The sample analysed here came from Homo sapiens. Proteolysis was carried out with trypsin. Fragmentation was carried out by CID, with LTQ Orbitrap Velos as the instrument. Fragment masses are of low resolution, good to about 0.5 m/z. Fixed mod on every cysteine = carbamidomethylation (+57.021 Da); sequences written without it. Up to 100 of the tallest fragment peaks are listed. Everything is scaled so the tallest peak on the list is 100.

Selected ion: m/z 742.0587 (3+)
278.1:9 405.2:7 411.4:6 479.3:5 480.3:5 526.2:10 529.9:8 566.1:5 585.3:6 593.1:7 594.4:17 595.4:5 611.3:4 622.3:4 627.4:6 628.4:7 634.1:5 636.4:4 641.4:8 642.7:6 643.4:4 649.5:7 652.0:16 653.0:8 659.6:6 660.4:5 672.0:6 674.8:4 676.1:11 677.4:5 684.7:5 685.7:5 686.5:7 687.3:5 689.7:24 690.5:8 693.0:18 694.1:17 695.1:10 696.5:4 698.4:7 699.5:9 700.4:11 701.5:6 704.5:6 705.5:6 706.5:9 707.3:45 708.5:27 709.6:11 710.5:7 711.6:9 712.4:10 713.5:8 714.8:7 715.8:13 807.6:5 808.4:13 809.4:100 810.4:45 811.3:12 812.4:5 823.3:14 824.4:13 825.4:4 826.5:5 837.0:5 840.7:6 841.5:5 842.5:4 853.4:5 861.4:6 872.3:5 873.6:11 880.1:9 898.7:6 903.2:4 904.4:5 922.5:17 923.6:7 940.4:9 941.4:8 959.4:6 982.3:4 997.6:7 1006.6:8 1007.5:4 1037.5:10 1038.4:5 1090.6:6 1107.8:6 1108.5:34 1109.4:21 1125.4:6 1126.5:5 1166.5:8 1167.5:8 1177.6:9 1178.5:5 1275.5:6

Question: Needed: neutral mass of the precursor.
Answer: (m/z − 1.00728) × 3 = 2223.154 Da.

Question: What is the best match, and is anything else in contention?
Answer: LVEHSEQK(+8)VEDLPADDILR(+10) [99%]

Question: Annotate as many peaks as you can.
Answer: 411.4 = y3, 479.3 = b4, 526.2 = y4, 529.9 = b9++, 594.4 = b10++, 641.4 = y5, 652.0 = b11++, 699.5 = b12-H2O++, 712.4 = y6, 809.4 = y7, 810.4 = y7 isotope, 823.3 = b7, 873.6 = y15++, 922.5 = y8, 923.6 = y8 isotope, 959.4 = b8, 1006.6 = y17++, 1037.5 = y9, 1038.4 = y9 isotope, 1166.5 = y10

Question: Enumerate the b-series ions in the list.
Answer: b4, b7, b8, b9, b10 and b11.

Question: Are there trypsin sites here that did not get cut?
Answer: No.